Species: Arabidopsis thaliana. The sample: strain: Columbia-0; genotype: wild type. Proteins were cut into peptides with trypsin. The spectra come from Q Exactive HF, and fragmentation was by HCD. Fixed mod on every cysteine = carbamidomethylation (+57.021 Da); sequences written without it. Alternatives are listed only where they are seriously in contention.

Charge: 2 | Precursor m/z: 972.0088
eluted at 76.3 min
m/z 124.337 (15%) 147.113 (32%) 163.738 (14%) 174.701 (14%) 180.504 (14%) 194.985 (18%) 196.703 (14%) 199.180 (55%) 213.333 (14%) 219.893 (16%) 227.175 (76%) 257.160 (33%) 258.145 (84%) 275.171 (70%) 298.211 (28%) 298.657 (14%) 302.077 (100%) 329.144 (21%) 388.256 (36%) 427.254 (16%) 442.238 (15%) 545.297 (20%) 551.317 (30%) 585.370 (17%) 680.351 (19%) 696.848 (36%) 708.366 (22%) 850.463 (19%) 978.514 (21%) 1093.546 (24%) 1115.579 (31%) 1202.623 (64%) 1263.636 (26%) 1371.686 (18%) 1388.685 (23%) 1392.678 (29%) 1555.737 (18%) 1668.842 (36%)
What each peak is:
147.113,y1
199.180,a2
227.175,b2
257.160,y2-18
258.145,y2-17
275.171,y2
298.211,b3
329.144,int. AEQ
388.256,y3
427.254,b4
551.317,y4
680.351,y5
696.848,b12^2
850.463,y7
978.514,y8
1093.546,b9
1115.579,y9
1202.623,y10
1263.636,b11
1371.686,y11-17
1388.685,y11
1392.678,b12
1555.737,b13
1668.842,b14
Match: ILAEQWSHQGIEYLQK, 0.99
Modifications: none; Theoretical neutral mass: 1941.9949 Da; Explained intensity: 73%; Backbone bonds with an ion: 13 of 15; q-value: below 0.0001; Order not fixed by the main ion series: G10-I11